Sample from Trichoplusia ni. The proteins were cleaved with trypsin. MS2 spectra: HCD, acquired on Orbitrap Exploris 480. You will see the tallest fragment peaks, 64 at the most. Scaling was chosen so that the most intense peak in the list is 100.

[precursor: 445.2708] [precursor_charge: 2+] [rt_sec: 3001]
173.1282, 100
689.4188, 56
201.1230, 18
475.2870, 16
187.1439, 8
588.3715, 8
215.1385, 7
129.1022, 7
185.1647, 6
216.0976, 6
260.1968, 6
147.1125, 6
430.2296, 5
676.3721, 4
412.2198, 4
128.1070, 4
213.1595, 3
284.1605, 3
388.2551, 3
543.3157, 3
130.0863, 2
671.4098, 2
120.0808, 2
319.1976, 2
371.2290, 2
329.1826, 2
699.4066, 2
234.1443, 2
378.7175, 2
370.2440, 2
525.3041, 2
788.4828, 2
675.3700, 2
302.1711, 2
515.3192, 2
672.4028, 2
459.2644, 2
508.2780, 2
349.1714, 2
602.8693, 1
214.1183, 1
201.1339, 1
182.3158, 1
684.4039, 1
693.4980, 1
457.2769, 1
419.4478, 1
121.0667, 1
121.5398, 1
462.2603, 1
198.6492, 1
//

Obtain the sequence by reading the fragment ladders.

The precursor ion (m/z 445.2708, charge 2+) has a neutral mass of 888.527 Da.

y series, reading in from the C-terminus, initial value water plus a proton (19.018):
y1 147.1125: +128.0947 = K
y2 260.1968: +113.0843 = L/I
y3 388.2551: +128.0583 = Q
y4 475.2870: +87.0319 = S
y5 588.3715: +113.0845 = L/I
y6 689.4188: +101.0473 = T
y7 788.4828: +99.0640 = V
How far from the last y ion to MH+? 101.05 = T

The b series goes from the N-terminus, and its starting value is a proton (1.007):
b2 201.1230: +200.1157 = a gap consistent with L/I + S, or T + V
b3 302.1711: +101.0481 = T

TVTLSQLK, calculated mass 888.528 Da, is the peptide that was matched. The steps do not tell L from I, so the letters chosen there are not shown by the ladders.

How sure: 0.99
Fragment ions:
* 129.1022 = y1-H2O
* 130.0863 = y1-NH3
* 147.1125 = y1
* 173.1282 = a2
* 187.1439 = internal-TL-CO
* 201.1230 = b2
* 215.1385 = internal-TL
* 216.0976 = internal-SQ
* 260.1968 = y2
* 284.1605 = b3-H2O
* 302.1711 = b3
* 329.1826 = internal-LSQ
* 370.2440 = y3-H2O
* 371.2290 = y3-NH3
* 388.2551 = y3
* 430.2296 = internal-TLSQ
* 457.2769 = y4-H2O
* 475.2870 = y4
* 588.3715 = y5
* 671.4098 = y6-H2O
* 689.4188 = y6
* 788.4828 = y7